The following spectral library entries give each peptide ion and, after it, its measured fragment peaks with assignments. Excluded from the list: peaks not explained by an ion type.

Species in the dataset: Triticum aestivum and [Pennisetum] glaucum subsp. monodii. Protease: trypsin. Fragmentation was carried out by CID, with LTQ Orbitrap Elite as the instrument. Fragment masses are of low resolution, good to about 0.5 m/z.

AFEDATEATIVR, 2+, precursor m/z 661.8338
1. 219.0=14 = b2
2. 387.2=31 = y3
3. 463.2=12 = b4
4. 488.4=42 = y4 or y9++
5. 534.1=20 = b5
6. 559.4=61 = y5
7. 617.2=20 = b6-H2O
8. 626.4=14 = y11++
9. 670.4=11 = y6-H2O
10. 688.3=54 = y6
11. 689.4=11 = y6 isotope
12. 764.4=16 = b7
13. 789.5=100 = y7
14. 860.4=28 = y8
15. 918.4=13 = b9-H2O
16. 936.3=14 = b9
17. 975.5=33 = y9
18. 1086.5=12 = y10-H2O
19. 1104.6=24 = y10
Certainty: 0.99

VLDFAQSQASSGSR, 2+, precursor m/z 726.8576
1. 319.1=10 = y3
2. 328.2=18 = b3
3. 406.3=19 = y4
4. 447.3=9 = a4
5. 457.4=7 = b4-H2O
6. 475.3=11 = b4
7. 493.2=40 = y5
8. 494.2=10 = y5 isotope
9. 546.3=19 = b5
10. 564.3=54 = y6
11. 646.4=9 = a6
12. 657.3=10 = b6-NH3
13. 674.3=31 = b6
14. 692.4=34 = y7
15. 693.2=7 = y7 isotope
16. 761.4=15 = b7
17. 779.4=100 = y8
18. 889.4=22 = b8
19. 907.5=61 = y9
20. 908.5=28 = y9 isotope
21. 960.6=20 = b9
22. 978.5=43 = y10
23. 979.5=12 = y10 isotope
24. 1125.5=19 = y11
25. 1126.6=8 = y11 isotope
26. 1240.5=18 = y12
27. 1241.4=15 = y12 isotope
Certainty: 0.99